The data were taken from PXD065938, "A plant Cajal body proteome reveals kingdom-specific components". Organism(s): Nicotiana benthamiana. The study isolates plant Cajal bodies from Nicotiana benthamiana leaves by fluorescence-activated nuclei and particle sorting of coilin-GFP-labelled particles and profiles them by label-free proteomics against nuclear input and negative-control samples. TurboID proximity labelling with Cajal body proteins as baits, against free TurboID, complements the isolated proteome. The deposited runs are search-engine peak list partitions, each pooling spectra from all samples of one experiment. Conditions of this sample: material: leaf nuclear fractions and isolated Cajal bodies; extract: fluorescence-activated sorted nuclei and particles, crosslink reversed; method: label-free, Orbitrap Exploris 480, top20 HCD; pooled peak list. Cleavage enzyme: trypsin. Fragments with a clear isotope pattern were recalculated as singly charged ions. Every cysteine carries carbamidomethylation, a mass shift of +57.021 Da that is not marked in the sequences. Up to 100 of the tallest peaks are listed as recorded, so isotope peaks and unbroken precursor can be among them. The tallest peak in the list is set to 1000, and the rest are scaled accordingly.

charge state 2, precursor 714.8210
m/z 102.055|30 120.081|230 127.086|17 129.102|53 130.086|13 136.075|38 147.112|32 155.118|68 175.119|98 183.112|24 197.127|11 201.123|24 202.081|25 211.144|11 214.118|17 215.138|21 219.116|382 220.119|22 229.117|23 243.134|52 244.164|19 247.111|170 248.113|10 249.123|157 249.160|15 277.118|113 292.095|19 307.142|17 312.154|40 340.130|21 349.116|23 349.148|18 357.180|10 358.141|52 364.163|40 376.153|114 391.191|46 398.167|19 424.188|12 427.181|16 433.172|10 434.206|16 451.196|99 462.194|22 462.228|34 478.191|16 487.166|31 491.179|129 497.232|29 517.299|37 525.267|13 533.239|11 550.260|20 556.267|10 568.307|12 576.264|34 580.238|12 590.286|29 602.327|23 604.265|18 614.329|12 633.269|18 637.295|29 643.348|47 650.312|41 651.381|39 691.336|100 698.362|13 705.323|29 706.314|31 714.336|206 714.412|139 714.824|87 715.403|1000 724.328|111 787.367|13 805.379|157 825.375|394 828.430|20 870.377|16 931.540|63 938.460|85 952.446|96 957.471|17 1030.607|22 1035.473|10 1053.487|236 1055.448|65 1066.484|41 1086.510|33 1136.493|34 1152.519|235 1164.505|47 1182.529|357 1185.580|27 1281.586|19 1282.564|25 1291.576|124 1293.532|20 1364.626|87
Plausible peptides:
1. M[+15.9949]VEDITSSVSGCK | 0.99
Modified residues: oxidation on M1
Formula: C56H97N15O24S2
Monoisotopic mass: 1427.6272 Da
Precursor mass error: +0.2 ppm
Bond coverage: 12 of 12
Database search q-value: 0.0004
Observed mass: 1427.627 Da
Order not fixed by the main ion series: none
Fragment ions:
825.375  y8
219.116  a2
1182.529  y11
1053.487  y10
247.111  b2
491.179  b4
376.153  b3
724.328  y7
451.196  y4
714.824  precursor++
938.460  y9
129.102  y1-H2O
358.141  b3-H2O
1164.505  y11-H2O
312.154  b3-CH4SO
364.163  y3
576.264  a5
147.112  y1
706.314  precursor-NH3++
102.055  imm E
637.295  y6
201.123  internal-VE-CO
183.112  b2-CH4SO
229.117  internal-VE
220.119  a2 isotope
215.138  internal-IT
550.260  y5
1281.586  y12
604.265  b5
307.142  y2
427.181  b4-CH4SO
130.086  y1-NH3
197.127  internal-IT-H2O
533.239  y5-NH3
1035.473  y10-H2O
248.113  b2 isotope